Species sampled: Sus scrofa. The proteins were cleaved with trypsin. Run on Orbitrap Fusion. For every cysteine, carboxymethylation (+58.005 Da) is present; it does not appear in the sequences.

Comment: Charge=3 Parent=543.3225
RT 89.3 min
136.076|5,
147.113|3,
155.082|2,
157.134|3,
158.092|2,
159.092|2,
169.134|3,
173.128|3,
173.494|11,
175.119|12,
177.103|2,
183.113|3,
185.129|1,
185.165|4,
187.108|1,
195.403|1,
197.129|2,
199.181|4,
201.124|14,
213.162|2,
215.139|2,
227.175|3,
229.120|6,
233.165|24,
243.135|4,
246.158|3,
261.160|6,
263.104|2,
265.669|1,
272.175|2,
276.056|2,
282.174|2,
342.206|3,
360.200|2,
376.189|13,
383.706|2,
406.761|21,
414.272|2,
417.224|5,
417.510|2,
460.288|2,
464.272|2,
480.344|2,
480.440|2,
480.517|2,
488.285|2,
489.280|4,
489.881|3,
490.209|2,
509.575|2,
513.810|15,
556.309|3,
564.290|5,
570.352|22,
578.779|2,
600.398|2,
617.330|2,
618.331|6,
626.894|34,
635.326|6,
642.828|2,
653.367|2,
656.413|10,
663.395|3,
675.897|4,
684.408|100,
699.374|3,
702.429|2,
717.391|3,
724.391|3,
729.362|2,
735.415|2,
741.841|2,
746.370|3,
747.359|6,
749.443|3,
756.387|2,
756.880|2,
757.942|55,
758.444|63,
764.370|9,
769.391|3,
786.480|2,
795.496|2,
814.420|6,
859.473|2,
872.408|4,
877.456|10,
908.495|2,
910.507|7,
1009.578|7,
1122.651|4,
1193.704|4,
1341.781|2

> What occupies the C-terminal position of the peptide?
It is arginine (R).

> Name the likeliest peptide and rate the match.
  IFDLLVDRPVTLAR (99%)

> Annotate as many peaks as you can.
y12^2+	684.408
y13^2+ iso1	758.444
y13^2+	757.942
y11^2+	626.894
a2	233.165
y10^2+	570.352
y7^2+	406.761
y9^2+	513.810
int. VT	201.124
b3	376.189
y1	175.119
y6	656.413
y9-17	1009.578
y8-17	910.507
int. DL	229.120
b2	261.160
y12-17^2+	675.897
int. LL-28	199.181
int. LV-28	185.165
int. VT-28	173.128
int. DLL	342.206
int. PV-28	169.134
int. LA-28	157.134
int. VT-18	183.113
y2	246.158
int. LL	227.175
y4	460.288
int. FD	263.104
y1-17	158.092
y8^2+	464.272
int. TL	215.139
int. LV	213.162
int. PV	197.129
int. LA	185.129